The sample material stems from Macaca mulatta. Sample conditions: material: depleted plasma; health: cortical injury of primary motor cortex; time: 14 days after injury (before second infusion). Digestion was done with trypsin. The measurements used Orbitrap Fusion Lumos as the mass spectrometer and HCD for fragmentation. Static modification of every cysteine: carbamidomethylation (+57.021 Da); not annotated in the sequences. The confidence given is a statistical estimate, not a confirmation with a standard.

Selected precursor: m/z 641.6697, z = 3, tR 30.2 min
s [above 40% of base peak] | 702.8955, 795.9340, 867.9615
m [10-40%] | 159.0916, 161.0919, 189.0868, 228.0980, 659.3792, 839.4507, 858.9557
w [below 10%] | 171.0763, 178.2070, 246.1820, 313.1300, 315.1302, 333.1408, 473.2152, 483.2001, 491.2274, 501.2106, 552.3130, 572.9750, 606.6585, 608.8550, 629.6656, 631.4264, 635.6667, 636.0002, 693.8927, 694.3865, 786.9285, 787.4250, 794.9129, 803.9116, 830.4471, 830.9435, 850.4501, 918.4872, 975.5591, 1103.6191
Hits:
* STGSWSTLQTQDRKTVK [0.99]
PTMs: none | Matched intensity: 92% | Bonds covered: 11 of 16 | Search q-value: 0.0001
Annotated peaks:
m/z 159.0916: imm. W
m/z 161.0919: a2+
m/z 171.0763: b2-H2O+
m/z 189.0868: b2+
m/z 228.0980: b3-H2O+
m/z 246.1820: y2+
m/z 315.1302: b4-H2O+
m/z 333.1408: b4+
m/z 501.2106: b5-H2O+
m/z 552.3130: y9++
m/z 608.8550: y10++
m/z 631.4264: y5+
m/z 635.6667: precursor-H2O+++
m/z 636.0002: precursor-NH3+++
m/z 659.3792: y11++
m/z 693.8927: y12-H2O++
m/z 694.3865: y12-NH3++
m/z 702.8955: y12++
m/z 786.9285: y13-H2O++
m/z 787.4250: y13-NH3++
m/z 795.9340: y13++
m/z 830.4471: y14-H2O++
m/z 830.9435: y14-NH3++
m/z 839.4507: y14++
m/z 858.9557: y15-H2O++
m/z 867.9615: y15++
m/z 918.4872: y16++
m/z 975.5591: y8+
m/z 1103.6191: y9+